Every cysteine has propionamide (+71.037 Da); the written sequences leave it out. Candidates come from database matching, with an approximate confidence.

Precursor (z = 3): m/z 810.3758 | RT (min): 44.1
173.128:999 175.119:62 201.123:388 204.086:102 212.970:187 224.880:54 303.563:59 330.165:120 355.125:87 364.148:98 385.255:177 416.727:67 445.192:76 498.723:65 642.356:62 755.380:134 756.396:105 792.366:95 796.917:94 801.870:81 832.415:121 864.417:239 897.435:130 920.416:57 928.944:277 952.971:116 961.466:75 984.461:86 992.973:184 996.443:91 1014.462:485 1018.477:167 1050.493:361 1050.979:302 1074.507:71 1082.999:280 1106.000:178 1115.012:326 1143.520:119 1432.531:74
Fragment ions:
ion	m/z
y1+	175.119
y3+	385.255
y5+	642.356
y6+	756.396
y9+	1143.520
y12++	755.380
y14++	864.417
y15++	928.944
y16++	992.973
y17++	1050.493
y18++	1115.012
b2+	201.123
b3+	330.165
b4+	445.192
y16-NH3++	984.461
y18-H2O++	1106.000
a2+	173.128
Putative peptide: SLEDQEAM(ox)RPLEEENQEPLR
ID confidence: firm
Mods: oxidation on M8
Formula: C99H161N29O40S
Calculated monoisotopic mass: 2428.1176 Da
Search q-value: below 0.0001
From protein: Nestin (NES, A0AAA9SDR8)
Organism: Bos taurus
Precursor neutral mass: 2428.106 Da
Order not shown by the fragments: S1-L2, A7-M8, R9-L11, Q16-E17, P18-L19

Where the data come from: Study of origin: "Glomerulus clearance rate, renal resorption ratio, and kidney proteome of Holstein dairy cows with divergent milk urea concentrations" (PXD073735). The sample was prepared from Bos taurus. Sample details: strain: German Holstein; material: kidney cortex and medulla; medium: total mixed ration, 15% crude protein. Digestion of the proteins employed trypsin. For these measurements the instrument was Q Exactive HF.